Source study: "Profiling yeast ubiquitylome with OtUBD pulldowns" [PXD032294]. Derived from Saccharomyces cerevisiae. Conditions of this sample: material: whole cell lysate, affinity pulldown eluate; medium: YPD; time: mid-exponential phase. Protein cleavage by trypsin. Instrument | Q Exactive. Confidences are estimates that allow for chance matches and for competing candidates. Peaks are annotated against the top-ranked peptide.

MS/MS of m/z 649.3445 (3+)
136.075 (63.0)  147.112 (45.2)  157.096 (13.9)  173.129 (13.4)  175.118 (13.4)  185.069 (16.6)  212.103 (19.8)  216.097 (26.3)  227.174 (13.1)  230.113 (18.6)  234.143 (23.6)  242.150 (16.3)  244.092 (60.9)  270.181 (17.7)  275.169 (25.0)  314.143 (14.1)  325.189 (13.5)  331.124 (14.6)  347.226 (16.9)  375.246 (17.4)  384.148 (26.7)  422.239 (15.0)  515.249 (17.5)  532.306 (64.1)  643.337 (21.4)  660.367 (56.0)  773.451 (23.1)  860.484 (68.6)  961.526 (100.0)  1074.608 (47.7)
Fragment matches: 961.53: y9; 860.48: y8; 532.31: y5; 244.09: b2; 660.37: y6; 1074.61: y10; 147.11: y1; 384.15: b4-H2O; 216.10: a2; 234.14: y2; 773.45: y7; 643.34: precursor-H2O+++; 212.10: int(QT-H2O); 230.11: int(QT); 515.25: b5; 347.23: y3; 242.15: int(LQ); 331.12: b3; 314.14: int(QGQ)
Call: NESALQTQITSLQGQISK [0.99]
Elemental formula: C81H140N24O31
Matched intensity: 75%
Backbone bonds with an ion: 12 of 17
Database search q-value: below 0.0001
Precursor neutral mass: 1945.012 Da